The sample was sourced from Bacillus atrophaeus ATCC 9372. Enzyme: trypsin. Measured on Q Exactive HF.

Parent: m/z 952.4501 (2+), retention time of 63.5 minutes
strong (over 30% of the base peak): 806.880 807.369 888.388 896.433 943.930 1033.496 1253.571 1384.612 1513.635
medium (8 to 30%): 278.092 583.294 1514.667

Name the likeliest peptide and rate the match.
KYVEMGYHNAQFNFR
Est. probability: 99%

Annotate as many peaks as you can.
583.294 y4; 896.433 y7; 1033.496 y8; 1253.571 y10; 1384.612 y11; 1513.635 y12; 806.880 y13++; 888.388 y14++; 943.930 prec-NH3++